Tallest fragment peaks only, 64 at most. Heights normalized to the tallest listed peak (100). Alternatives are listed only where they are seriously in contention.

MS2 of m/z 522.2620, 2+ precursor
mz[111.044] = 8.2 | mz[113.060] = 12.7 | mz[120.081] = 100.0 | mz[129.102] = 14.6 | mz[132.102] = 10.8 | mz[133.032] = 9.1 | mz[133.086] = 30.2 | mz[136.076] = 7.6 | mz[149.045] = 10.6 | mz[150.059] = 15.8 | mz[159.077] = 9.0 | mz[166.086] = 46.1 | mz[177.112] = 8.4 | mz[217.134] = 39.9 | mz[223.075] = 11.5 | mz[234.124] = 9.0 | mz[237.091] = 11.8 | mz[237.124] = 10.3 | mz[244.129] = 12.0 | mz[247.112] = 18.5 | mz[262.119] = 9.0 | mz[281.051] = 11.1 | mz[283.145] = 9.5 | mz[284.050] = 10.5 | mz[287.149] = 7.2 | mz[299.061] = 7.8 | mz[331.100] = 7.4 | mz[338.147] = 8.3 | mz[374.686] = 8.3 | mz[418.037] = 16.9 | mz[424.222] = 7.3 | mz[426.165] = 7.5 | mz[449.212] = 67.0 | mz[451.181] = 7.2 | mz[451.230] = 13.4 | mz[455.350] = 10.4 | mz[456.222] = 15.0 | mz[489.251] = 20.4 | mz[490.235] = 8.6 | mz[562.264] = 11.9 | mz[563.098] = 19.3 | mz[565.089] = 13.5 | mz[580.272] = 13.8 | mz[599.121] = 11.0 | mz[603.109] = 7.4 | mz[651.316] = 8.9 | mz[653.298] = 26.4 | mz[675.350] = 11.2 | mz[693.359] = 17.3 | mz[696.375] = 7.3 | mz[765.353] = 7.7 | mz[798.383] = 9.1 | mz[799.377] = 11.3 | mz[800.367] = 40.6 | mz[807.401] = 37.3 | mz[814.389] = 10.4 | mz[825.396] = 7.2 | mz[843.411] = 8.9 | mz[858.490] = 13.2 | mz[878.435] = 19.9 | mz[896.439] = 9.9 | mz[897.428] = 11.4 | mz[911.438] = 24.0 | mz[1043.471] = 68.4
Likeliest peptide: EAHLELNAF
Certainty: near certain
Other candidates: n/a
Modifications: none | Matched intensity: 27% | Cleavages seen: 6 of 8 | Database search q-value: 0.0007 | Order not fixed by the main ion series: E1-H3
Matched peaks: [(120.081, "Imm-F"), (166.086, "y1"), (807.401, "b7"), (878.435, "b8"), (693.359, "b6"), (580.272, "b5"), (451.230, "b4"), (562.264, "b5-H2O"), (675.350, "b6-H2O"), (237.124, "y2"), (338.147, "b3")]
Likely co-fragmented peptide: FPFYDKPM (2+, m/z 522.75): y1 150.059, y2 247.112, y4 490.235, y5 653.298, b6 798.383, y6 800.367

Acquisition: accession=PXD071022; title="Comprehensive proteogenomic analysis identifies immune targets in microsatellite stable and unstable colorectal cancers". Species sampled: Homo sapiens. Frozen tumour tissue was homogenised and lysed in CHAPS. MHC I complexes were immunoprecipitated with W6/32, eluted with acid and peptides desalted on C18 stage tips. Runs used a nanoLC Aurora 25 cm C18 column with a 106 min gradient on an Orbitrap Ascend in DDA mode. Measurement was carried out with no protease digestion. Acquisition was done on Orbitrap Ascend.